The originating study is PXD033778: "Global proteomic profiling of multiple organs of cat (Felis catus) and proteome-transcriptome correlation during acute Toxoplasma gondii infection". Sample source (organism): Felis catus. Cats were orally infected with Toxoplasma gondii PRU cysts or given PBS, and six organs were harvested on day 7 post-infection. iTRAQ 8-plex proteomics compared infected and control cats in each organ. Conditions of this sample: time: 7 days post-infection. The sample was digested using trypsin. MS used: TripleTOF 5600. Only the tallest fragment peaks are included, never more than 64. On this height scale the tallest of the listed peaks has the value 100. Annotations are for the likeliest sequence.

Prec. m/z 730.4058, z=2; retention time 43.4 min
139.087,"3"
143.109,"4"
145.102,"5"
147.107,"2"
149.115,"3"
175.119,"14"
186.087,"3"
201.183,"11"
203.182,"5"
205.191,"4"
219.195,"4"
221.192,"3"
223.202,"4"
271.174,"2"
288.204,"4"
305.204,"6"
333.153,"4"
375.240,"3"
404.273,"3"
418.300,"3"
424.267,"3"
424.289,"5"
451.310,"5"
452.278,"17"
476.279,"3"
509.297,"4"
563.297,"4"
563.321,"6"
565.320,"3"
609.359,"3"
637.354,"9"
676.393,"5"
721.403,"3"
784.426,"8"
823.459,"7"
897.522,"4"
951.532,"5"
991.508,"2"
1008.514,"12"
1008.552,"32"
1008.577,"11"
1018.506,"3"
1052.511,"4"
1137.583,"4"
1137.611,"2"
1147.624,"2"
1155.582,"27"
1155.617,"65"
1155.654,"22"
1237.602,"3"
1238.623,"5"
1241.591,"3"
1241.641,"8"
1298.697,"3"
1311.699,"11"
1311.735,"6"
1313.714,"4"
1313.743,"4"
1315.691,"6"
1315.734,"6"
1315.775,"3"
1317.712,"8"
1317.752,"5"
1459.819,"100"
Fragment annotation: 175.119 = y1+ | 288.204 = y2+ | 375.240 = y3+ | 476.279 = y4+ | 563.321 = y5+ | 676.393 = y6+ | 823.459 = y7+ | 951.532 = y8+ | 1008.552 = y9+ | 452.278 = b1+ | 509.297 = b2+ | 637.354 = b3+ | 784.426 = b4+ | 897.522 = b5+ | 271.174 = y2-NH3+ | 991.508 = y9-NH3+ | 1155.582 = b8-NH3+ | 424.289 = a1+ | 609.359 = a3+ | 721.403 = p-H2O++ | 1459.819 = p+ | 333.153 = int(GQF)
Candidate sequences:
#1 [+304.2054]-FGQFLSTSLR | secure, 99%
PTMs: an iTRAQ 8-plex tag on the N-terminus; Mass error: -11.4 ppm; Bond coverage: 9 of 9; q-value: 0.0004; Taxon: Felis catus; Residues the ladder does not order: none